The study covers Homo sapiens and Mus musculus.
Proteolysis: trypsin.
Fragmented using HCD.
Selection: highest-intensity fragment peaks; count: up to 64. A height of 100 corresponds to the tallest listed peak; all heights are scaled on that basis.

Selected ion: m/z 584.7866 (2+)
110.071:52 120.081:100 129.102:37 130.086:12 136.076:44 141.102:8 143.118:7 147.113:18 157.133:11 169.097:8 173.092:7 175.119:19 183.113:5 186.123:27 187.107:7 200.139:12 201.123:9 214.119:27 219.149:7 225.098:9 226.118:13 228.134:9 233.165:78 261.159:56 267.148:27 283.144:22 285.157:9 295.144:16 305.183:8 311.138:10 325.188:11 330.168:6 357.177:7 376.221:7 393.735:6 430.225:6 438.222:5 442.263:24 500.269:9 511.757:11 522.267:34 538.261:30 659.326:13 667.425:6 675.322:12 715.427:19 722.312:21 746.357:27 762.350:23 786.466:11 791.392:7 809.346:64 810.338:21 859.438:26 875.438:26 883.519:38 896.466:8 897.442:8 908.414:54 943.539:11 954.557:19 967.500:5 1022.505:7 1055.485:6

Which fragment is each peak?
120.081 imm(F), 129.102 y1-18, 130.086 y1-17, 147.113 y1, 200.139 y2-18, 201.123 y2-17, 233.165 a2, 261.159 b2, 305.183 y3, 376.221 y4, 722.312 y8, 809.346 y9, 908.414 y10, 1055.485 y11

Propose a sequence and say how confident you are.
LFVSGACDASAK
Certainty: secure

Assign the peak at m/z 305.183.
The peak at m/z 305.183 is y3: the last 3 residues (SAK), charge 1+.